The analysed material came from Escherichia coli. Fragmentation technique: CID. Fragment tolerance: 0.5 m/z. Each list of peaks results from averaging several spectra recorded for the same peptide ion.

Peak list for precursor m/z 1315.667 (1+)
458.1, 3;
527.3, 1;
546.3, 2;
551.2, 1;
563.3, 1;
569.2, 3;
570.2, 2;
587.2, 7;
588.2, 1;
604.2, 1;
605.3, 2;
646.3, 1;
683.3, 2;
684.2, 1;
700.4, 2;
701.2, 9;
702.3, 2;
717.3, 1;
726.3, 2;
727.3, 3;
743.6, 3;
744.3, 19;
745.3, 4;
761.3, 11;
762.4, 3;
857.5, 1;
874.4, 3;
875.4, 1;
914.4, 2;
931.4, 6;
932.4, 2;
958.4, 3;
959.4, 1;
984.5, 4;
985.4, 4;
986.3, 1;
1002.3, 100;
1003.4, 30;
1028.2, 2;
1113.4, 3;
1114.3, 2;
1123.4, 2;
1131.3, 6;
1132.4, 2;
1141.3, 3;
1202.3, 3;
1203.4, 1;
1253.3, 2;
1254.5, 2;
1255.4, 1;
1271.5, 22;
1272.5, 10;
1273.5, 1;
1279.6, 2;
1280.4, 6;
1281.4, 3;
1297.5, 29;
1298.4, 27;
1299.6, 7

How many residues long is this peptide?
Peptide length = 12 residues.

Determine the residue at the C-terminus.
R, that is, arginine.

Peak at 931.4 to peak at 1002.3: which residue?
The spacing comes out at 70.9. That corresponds to alanine (A), residue mass 71.0.

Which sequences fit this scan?
LAEAGIPTQMER
Conf.: 0.99

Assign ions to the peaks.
{"y9": 1002.3, "y9 isotope": 1003.4, "parent-H2O": 1297.5, "y6-NH3": 744.3, "y6": 761.3, "y8": 931.4, "y6-NH3 isotope": 745.3, "y6 isotope": 762.4, "y8 isotope": 932.4}

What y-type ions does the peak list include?
y6, y8 and y9.

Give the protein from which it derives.
Phosphoribosylaminoimidazole-succinocarboxamide synthase (purC, P0A7D7), residues 61 to 72.

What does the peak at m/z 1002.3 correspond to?
Assignment for m/z 1002.3: y9, i.e. the last 9 residues (AGIPTQMER), charge 1+.

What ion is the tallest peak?
The peak at m/z 1002.3 is y9: the last 9 residues (AGIPTQMER), charge 1+.